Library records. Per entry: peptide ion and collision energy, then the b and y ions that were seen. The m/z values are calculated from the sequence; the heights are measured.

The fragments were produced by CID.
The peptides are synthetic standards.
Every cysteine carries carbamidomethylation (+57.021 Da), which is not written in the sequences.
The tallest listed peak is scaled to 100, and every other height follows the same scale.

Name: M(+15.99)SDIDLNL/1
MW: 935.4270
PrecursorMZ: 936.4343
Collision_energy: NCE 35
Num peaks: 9
350.102 13 b3
463.186 24 b4
474.256 4 y4
578.213 37 b5
587.340 4 y5
691.297 100 b6
702.367 7 y6
789.399 3 y7
805.340 88 b7

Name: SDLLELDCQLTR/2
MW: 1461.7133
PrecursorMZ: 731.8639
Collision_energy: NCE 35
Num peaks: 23
276.167 32 y2
316.150 26 b3
389.251 18 y3
396.687 2 y6 2+
429.234 23 b4
453.229 5 y7 2+
517.309 20 y4
558.277 43 b5
574.292 21 y9 2+
630.834 19 y10 2+
671.361 48 b6
677.340 40 y5
688.348 8 y11 2+
786.388 21 b7
792.367 95 y6
905.451 100 y7
946.419 13 b8
1034.494 100 y8
1074.477 16 b9
1147.578 13 y9
1187.561 41 b10
1260.662 1 y10
1288.609 22 b11

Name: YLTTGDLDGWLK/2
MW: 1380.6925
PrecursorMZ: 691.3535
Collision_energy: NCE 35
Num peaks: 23
260.197 5 y2
277.155 22 b2
378.202 11 b3
446.276 2 y3
479.250 2 b4
502.756 2 y9 2+
503.298 13 y4
536.271 3 b5
553.280 22 y10 2+
609.822 3 y11 2+
618.325 11 y5
651.298 8 b6
731.409 9 y6
764.383 3 b7
846.436 13 y7
879.409 6 b8
903.457 44 y8
936.431 2 b9
1004.505 35 y9
1105.552 100 y10
1122.510 7 b10
1218.636 4 y11
1235.594 5 b11

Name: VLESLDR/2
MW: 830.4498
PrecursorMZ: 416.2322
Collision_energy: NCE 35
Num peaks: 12
175.119 3 y1
213.160 38 b2
290.146 5 y2
310.156 1 y5 2+
342.202 9 b3
366.698 4 y6 2+
403.230 4 y3
429.234 2 b4
490.262 24 y4
542.318 2 b5
619.305 100 y5
732.389 6 y6

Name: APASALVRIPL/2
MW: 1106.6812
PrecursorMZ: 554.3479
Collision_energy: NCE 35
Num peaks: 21
169.097 4 b2
229.155 55 y2
240.134 5 b3
299.208 1 y5 2+
327.166 6 b4
342.239 11 y3
383.732 11 b8 2+
398.203 9 b5
440.274 14 b9 2+
488.801 12 b10 2+
498.340 35 y4
511.287 16 b6
518.829 25 y10 2+
597.408 42 y5
610.356 11 b7
710.492 40 y6
766.457 20 b8
781.529 18 y7
868.561 21 y8
879.541 100 b9
939.599 14 y9

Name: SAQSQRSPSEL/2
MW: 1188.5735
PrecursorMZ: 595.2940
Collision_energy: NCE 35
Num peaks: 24
261.145 2 y2
287.135 3 b3
348.177 2 y3
373.183 3 b7 2+
374.167 5 b4
408.714 4 y7 2+
421.709 5 b8 2+
445.229 31 y4
452.230 2 y8 2+
465.225 12 b9 2+
502.226 20 b5
516.259 39 y9 2+
529.747 100 b10 2+
532.261 22 y5
551.778 34 y10 2+
658.327 18 b6
688.362 22 y6
745.359 40 b7
816.421 10 y7
842.411 2 b8
903.453 18 y8
929.444 18 b9
1031.512 2 y9
1058.486 3 b10

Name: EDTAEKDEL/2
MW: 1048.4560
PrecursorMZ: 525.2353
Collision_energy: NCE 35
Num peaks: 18
245.077 18 b2
261.145 5 y2
346.124 5 b3
352.677 15 y6 2+
376.171 8 y3
403.201 18 y7 2+
417.162 10 b4
459.688 44 b8 2+
460.714 38 y8 2+
504.266 100 y4
546.204 8 b5
633.309 46 y5
674.299 5 b6
704.346 36 y6
789.326 10 b7
805.394 31 y7
918.369 26 b8
920.421 8 y8

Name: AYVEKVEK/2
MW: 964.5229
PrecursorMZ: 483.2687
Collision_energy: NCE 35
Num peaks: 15
147.113 3 y1
235.108 40 b2
276.155 3 y2
334.176 8 b3
366.219 31 y6 2+
375.224 7 y3
447.750 37 y7 2+
463.219 6 b4
503.319 17 y4
591.314 2 b5
632.361 44 y5
690.382 6 b6
731.430 100 y6
819.425 13 b7
894.493 2 y7

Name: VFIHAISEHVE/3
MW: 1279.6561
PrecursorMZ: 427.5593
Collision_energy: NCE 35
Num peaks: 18
148.060 2 y1
247.129 16 y2
284.666 2 b5 2+
300.635 1 y5 2+
341.208 4 b6 2+
384.188 2 y3
384.724 1 b7 2+
392.695 1 y7 2+
461.225 8 y8 2+
497.287 2 b4
513.230 1 y4
517.775 100 b9 2+
567.309 10 b10 2+
568.324 4 b5
591.301 52 y10 2+
600.262 15 y5
713.346 3 y6
784.384 6 y7

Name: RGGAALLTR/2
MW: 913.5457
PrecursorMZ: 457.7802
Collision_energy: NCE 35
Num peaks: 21
171.598 3 b4 2+
175.119 68 y1
214.130 4 b2
271.151 5 b3
276.167 10 y2
287.190 2 y5 2+
320.200 3 b7 2+
322.708 3 y6 2+
342.188 5 b4
370.724 20 b8 2+
379.730 3 y8 2+
389.251 13 y3
413.226 21 b5
502.335 11 y4
526.310 66 b6
573.372 12 y5
639.394 100 b7
644.409 5 y6
701.430 17 y7
740.441 76 b8
758.452 76 y8